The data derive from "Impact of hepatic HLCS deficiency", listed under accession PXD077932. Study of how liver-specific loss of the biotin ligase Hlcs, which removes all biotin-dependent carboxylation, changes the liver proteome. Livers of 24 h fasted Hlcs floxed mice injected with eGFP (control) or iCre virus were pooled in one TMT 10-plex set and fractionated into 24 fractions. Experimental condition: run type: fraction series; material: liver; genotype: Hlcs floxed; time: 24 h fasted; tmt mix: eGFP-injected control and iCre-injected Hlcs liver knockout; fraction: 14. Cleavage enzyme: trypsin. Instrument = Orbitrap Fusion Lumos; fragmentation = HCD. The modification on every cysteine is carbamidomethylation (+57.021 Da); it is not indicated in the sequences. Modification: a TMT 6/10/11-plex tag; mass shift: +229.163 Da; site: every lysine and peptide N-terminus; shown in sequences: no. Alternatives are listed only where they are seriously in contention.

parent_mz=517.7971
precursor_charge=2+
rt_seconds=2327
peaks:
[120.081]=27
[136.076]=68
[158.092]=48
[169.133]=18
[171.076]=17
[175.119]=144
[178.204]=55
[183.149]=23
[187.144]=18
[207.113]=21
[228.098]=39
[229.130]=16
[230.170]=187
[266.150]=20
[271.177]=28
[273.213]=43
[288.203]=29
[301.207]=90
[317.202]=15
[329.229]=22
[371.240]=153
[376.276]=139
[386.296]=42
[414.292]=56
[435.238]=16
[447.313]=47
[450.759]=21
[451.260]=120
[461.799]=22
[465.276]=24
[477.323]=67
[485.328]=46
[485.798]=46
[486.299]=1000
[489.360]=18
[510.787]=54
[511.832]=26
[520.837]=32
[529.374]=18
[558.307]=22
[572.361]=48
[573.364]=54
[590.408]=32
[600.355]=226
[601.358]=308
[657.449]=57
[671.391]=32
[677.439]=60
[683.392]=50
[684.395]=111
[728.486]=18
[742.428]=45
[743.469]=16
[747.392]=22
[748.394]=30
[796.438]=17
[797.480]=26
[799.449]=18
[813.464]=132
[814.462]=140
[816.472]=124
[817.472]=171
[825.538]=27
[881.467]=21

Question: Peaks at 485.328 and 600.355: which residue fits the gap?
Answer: It works out to 115.027, which fits aspartate (D) (residue mass 115.027).

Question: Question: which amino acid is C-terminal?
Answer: Arginine (R).

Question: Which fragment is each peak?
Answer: 175.12 y1 | 288.20 y2 | 435.24 y3 | 301.21 b1 | 414.29 b2 | 485.33 b3 | 600.36 b4 | 747.39 b5 | 158.09 y1-17 | 271.18 y2-17 | 371.24 y3-64 | 683.39 b5-64 | 273.21 a1 | 386.30 a2 | 572.36 a4 | 485.80 prec-64^2+ | 230.17 whole tag

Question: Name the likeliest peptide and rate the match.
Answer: AIADM[+15.9949]LR
Est. probability: 99%

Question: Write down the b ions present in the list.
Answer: b1, b2, b3, b4 and b5.

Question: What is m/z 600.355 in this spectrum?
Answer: m/z 600.355, ion b4, the first 4 residues (AIAD), charge 1+.

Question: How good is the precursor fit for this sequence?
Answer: theoretical_mz=517.7969; error=+0.3 ppm.